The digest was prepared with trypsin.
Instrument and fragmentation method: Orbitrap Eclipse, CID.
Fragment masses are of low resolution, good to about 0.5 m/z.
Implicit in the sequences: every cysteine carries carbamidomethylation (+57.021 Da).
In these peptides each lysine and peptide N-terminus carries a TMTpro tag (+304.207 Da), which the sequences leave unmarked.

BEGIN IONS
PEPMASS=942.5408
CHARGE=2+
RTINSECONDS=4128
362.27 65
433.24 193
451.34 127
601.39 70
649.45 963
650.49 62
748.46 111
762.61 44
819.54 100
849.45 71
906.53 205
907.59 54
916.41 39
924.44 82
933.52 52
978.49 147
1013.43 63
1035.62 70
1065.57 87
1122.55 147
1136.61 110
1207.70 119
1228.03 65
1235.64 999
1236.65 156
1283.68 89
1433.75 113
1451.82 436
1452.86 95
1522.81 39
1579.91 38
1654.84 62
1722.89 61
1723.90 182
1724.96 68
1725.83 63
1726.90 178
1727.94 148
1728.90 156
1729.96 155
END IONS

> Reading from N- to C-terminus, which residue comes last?
Lysine (K).

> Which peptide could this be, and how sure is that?
GAPAFTESGLPTK
Chance of being right: 99%

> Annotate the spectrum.
1235.64 -> b10, 649.45 -> y3, 1451.82 -> y11, 906.53 -> y6, 433.24 -> b2, 1236.65 -> b10 isotope, 978.49 -> b7, 1122.55 -> b9, 451.34 -> y1, 1207.70 -> a10, 1433.75 -> b12, 748.46 -> b5, 1136.61 -> y8, 819.54 -> y5, 1452.86 -> y11 isotope, 1283.68 -> y9, 1065.57 -> b8, 849.45 -> b6, 1035.62 -> y7, 601.39 -> b4, 362.27 -> b1, 650.49 -> y3 isotope, 907.59 -> y6 isotope, 933.52 -> parent-H2O 2+, 762.61 -> y4, 1522.81 -> y12

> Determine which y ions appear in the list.
y1, y3, y4, y5, y6, y7, y8, y9, y11 and y12.

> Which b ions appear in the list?
b1, b2, b4, b5, b6, b7, b8, b9, b10 and b12.